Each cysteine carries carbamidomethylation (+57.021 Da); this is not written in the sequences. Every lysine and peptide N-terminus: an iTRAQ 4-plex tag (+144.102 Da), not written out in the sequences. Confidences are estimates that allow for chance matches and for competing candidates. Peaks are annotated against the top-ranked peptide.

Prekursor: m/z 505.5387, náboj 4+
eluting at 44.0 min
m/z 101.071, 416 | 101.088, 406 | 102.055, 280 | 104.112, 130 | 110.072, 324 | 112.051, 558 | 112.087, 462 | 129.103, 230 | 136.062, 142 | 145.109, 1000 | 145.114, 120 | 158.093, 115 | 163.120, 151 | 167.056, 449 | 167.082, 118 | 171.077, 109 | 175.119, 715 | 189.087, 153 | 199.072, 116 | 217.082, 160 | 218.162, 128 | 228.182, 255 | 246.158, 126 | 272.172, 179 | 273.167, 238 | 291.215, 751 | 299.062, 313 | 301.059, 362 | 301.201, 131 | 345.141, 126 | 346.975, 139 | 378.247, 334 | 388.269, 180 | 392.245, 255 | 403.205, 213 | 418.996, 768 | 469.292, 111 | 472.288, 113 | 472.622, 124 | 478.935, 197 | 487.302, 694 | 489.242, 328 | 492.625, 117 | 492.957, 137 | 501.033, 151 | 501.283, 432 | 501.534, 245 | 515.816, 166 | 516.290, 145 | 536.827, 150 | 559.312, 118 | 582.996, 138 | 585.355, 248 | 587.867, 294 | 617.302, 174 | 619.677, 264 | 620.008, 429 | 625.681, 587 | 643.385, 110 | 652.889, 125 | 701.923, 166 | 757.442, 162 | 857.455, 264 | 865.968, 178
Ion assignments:
ion	m/z
Q immonium	101.071
E immonium	102.055
R-NH3 immonium	112.087
tag ion	145.109
y1-NH3	158.093
y1	175.119
b1	273.167
int. SEQ	345.141
y7+++	392.245
y3	403.205
b3	489.242
prec-H2O++++	501.033
prec-NH3++++	501.283
prec-NH3++++ 13C	501.534
y4	516.290
b7++	559.312
y12+++	582.996
y7++	587.867
b4	617.302
y8-H2O++	643.385
y9++	701.923
y10-NH3++	757.442
ID: QSEQVEKNKINNR - secure, 99%
Mods: only the fixed ones | Elemental formula: C76[13C]9H147N26[15N]3O27 | Calculated mass: 2018.1234 Da | Error: +1.1 ppm | Intensity explained: 37% | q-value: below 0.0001 | Protein match: Clathrin light chain B (Cltb, Q6IRU5) | Residues: 143-155 | Protein's organism: Mus musculus | Precursor neutral mass: 2018.126 Da

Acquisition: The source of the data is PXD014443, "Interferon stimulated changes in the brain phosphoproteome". Origin (species): Mus musculus. Experimental condition: material: primary astrocytes; extract: singly phosphorylated peptides; fraction: 2. Digestion of the proteins employed trypsin. Instrument = Q Exactive.